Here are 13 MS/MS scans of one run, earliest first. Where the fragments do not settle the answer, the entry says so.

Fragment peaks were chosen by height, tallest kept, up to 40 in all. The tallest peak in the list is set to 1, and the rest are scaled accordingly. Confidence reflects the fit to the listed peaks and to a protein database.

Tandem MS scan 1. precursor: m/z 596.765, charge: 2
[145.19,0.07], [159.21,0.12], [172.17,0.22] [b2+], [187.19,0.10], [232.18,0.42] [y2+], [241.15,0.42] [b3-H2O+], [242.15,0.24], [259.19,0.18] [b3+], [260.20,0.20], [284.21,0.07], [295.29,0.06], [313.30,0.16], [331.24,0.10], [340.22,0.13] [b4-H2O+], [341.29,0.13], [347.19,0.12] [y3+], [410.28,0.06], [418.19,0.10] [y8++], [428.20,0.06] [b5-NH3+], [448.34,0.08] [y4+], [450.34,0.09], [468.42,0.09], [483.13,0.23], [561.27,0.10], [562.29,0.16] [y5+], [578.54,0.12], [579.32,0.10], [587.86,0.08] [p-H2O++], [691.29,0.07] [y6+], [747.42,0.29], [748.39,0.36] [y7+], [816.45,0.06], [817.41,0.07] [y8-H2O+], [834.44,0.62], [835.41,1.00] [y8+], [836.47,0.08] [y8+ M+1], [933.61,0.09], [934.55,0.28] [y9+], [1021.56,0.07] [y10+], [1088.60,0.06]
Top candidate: NGSVSGENTN(+0.98)GR
Certainty: very high
Elemental formula: C44H73N17O22 | Cleavages seen: 9 of 11 | Neutral mass: 1191.515 Da

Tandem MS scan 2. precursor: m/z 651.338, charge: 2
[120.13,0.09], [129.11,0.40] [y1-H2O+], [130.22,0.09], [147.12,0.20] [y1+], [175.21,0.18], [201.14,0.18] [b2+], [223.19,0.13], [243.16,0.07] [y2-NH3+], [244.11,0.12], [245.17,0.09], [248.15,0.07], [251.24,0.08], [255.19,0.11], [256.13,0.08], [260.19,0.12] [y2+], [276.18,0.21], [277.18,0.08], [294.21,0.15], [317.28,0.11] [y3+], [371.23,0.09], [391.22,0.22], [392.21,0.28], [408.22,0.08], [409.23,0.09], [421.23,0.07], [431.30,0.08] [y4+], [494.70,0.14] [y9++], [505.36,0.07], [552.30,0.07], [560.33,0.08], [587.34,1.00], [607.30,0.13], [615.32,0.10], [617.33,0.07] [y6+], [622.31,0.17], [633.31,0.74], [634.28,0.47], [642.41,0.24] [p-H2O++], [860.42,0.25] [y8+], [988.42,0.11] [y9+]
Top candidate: EAIKNEAN(+0.98)NGLK
Certainty: low
Other candidates: EAIKNEANN(+0.98)GLK [low]; EAIKN(+0.98)EANNGLK [very low]
Neutral mass: 1300.661 Da

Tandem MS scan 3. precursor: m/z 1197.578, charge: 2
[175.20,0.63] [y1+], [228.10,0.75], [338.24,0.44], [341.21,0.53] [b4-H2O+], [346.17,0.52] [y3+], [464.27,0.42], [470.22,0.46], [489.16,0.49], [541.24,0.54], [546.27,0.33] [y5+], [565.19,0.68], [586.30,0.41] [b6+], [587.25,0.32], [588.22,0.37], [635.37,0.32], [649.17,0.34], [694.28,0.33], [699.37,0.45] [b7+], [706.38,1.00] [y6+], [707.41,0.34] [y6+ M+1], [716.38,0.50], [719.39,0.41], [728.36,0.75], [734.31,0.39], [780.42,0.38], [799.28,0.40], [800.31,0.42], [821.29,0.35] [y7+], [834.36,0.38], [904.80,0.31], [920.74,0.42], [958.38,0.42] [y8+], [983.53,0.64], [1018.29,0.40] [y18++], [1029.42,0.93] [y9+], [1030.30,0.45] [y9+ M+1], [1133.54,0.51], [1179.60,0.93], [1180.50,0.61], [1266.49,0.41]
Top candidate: VGSDNLLMINAHVAHDC(+57.02)TVGNR via the M+1 peak
Certainty: high
Elemental formula: C98H161N33O33S2 | Cleavages seen: 10 of 21 | Neutral mass: 2393.141 Da (M+1 peak)

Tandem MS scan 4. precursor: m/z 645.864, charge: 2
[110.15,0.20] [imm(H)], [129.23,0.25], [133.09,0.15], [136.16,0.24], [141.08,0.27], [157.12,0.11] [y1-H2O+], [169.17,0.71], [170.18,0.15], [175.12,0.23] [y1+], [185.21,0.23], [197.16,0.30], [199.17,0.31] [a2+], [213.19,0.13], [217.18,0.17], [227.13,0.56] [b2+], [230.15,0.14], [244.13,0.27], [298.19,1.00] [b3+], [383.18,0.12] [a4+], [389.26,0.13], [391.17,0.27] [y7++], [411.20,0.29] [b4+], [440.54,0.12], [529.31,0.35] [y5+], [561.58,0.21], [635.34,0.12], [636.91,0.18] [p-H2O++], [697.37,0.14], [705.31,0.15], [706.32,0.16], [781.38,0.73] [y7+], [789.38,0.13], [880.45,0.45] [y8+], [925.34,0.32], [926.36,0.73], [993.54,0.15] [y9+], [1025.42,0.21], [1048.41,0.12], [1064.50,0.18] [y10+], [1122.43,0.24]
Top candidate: (+26.02)-EAALVHDALVAR
Certainty: moderate
Neutral mass: 1289.713 Da

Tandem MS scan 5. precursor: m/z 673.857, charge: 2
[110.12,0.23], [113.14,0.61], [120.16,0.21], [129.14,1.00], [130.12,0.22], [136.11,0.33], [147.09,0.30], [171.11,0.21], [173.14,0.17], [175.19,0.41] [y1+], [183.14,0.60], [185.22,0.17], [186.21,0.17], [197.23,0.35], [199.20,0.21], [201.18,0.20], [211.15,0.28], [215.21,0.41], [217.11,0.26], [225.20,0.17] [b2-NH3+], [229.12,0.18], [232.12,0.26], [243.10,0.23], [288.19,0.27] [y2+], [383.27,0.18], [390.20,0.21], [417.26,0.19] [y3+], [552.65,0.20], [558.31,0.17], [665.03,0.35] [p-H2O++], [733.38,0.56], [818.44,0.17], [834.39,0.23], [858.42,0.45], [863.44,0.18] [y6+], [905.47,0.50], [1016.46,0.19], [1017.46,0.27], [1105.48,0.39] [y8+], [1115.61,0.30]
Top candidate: KINQW(+31.99)IDELR
Certainty: low
Neutral mass: 1345.699 Da

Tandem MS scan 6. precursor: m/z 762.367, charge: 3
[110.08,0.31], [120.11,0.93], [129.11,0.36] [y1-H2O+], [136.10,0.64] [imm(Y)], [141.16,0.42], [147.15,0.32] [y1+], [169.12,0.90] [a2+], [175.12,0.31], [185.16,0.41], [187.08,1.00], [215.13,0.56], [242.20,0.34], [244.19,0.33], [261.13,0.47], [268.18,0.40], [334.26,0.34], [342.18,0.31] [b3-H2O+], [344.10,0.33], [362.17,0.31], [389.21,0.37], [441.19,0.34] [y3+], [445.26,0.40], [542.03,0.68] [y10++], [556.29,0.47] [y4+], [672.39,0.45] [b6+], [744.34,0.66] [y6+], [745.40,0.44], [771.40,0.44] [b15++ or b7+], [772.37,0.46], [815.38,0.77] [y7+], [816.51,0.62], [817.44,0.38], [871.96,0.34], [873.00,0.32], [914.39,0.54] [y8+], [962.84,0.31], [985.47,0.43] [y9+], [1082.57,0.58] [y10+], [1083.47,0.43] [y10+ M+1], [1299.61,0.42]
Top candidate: VPYIAQVMN(+0.98)DAPAVASTDYMK
Certainty: moderate
Other candidates: VPYIAQ(+0.98)VMNDAPAVASTDYMK [very low]
Neutral mass: 2284.079 Da

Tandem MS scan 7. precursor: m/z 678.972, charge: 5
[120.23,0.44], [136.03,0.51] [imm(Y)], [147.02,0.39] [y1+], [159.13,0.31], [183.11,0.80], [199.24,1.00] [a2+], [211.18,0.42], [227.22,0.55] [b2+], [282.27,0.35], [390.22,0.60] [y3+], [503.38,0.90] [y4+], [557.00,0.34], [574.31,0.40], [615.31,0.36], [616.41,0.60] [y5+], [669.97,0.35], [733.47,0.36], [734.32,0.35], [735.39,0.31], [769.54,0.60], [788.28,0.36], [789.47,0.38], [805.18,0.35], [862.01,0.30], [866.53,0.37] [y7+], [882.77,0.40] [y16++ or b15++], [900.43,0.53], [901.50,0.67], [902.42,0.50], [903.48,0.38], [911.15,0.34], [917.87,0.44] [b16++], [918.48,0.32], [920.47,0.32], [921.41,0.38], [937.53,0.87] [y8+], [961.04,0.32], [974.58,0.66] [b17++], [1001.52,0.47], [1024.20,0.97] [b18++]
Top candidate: LIEEEALKENTQEVHAIVPVPIASYLLNEK via the M+1 peak
Certainty: high
Elemental formula: C153H249N37O49 | Cleavages seen: 10 of 29 | Neutral mass: 3389.824 Da (M+1 peak)

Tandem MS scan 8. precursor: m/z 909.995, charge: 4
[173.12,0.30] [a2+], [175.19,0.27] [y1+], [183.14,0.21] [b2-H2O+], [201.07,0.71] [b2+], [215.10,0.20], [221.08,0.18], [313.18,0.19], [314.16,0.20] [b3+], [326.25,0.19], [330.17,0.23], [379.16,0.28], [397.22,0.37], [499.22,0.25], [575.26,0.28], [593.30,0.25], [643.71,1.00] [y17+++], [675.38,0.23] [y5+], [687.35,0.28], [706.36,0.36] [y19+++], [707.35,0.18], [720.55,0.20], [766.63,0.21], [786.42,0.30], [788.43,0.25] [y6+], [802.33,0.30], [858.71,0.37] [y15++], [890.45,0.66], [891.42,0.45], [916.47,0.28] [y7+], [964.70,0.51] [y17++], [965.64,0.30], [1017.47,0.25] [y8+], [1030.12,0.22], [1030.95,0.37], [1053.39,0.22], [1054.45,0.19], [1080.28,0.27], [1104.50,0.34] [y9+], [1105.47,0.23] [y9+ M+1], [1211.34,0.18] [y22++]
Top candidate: EALTFDDVLLVPAHSTVLPNTADLSTQLTK(+57.02)TIR
Certainty: very low
Neutral mass: 3635.951 Da

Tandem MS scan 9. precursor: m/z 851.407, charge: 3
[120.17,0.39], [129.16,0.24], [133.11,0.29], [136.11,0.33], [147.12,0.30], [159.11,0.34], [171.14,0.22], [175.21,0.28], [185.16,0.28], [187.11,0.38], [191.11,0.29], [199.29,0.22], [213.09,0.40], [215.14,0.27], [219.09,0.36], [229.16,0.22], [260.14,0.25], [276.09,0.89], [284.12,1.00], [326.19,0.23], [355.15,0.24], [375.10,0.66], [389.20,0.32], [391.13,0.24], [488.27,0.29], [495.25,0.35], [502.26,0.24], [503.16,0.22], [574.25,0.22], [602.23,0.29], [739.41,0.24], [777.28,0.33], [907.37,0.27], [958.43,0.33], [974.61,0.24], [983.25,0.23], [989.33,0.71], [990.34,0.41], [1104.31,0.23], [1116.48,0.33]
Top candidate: none found
Neutral mass: 2551.199 Da

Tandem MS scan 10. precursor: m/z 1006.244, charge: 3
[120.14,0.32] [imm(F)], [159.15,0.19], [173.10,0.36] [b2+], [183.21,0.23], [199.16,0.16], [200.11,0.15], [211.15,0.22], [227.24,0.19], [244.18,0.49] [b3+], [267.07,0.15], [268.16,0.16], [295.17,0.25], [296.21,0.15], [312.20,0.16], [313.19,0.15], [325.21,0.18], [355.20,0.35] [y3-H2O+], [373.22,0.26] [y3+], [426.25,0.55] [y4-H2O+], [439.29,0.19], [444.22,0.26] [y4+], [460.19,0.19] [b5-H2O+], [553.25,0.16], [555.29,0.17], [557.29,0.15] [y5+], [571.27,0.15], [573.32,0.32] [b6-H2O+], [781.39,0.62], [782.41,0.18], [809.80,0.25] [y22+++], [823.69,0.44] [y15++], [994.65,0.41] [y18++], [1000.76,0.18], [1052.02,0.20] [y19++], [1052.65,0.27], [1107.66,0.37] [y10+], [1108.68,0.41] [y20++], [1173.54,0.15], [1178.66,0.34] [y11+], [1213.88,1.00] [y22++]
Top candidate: TAAFSLPLLN(+0.98)NLDPELKAPQILVLAPTR
Certainty: very low
Other candidates: TAAFSLPLLNN(+0.98)LDPELKAPQILVLAPTR [very low]
Neutral mass: 3015.710 Da

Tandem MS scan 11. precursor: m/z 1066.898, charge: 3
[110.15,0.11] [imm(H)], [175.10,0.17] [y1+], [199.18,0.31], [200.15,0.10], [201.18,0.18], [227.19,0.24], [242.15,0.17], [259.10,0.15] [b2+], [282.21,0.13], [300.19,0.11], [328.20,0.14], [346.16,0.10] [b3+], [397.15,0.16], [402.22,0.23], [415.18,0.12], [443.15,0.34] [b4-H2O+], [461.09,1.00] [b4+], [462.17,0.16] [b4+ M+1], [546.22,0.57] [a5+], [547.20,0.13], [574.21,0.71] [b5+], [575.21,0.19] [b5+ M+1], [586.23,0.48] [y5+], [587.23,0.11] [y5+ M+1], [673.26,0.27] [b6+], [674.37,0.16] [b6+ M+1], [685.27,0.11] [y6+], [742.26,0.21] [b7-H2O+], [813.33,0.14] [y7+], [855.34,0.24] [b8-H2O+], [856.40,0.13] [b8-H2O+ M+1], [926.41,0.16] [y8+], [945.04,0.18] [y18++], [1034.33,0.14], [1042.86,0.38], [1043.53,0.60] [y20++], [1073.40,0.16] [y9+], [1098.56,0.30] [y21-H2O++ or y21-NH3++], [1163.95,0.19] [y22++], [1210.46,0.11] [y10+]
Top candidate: (-18.01)-EFSDIVSLLQPVAGAHSAIAHFLQVPNAER
Certainty: moderate
Neutral mass: 3197.672 Da

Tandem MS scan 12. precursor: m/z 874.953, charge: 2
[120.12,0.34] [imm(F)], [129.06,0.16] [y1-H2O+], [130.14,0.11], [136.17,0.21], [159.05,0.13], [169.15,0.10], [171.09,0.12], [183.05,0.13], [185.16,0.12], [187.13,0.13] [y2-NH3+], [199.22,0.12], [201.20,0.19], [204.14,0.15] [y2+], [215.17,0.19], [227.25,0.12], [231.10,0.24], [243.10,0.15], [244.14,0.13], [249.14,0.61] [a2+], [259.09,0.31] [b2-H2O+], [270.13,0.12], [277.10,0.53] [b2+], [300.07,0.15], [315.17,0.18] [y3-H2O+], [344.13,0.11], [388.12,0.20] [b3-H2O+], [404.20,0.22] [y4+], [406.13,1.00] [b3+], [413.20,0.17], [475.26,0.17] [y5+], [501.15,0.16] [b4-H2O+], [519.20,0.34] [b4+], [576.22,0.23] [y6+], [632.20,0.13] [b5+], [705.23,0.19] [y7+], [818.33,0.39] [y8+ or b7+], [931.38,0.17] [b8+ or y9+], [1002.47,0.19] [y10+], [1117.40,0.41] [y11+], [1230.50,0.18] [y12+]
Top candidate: (+42.01)-SFELIDAILETAAEGK
Certainty: moderate
Neutral mass: 1747.891 Da

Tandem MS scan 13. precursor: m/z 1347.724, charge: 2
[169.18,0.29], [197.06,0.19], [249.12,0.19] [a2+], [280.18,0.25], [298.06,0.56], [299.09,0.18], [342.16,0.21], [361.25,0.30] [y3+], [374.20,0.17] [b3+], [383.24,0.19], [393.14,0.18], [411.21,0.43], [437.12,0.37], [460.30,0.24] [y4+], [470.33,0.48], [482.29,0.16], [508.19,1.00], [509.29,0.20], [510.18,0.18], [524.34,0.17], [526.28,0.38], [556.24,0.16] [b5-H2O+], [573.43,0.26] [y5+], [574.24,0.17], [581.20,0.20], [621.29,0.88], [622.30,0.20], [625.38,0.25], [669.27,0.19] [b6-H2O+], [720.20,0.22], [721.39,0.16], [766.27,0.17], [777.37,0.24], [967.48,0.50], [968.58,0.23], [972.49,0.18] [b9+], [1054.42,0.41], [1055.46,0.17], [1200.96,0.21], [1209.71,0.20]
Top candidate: LYPVTIDVAFTTVDNNHGYIVLTK via the M+1 peak
Certainty: moderate
Other candidates: LYPVTIDVAFTTVDN(+0.98)NHGYIVLTK [very low]
Neutral mass: 2693.433 Da (M+1 peak)

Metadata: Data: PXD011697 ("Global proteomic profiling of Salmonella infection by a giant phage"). The sample under study is from Salmonella phage SPN3US. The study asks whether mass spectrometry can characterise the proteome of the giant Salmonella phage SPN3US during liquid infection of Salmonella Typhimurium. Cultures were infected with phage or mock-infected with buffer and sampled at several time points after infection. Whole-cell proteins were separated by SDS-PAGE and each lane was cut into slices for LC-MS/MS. Proteins were cut into peptides with trypsin. Spectra from Orbitrap Fusion Lumos. Fragment tolerance: 0.5 m/z.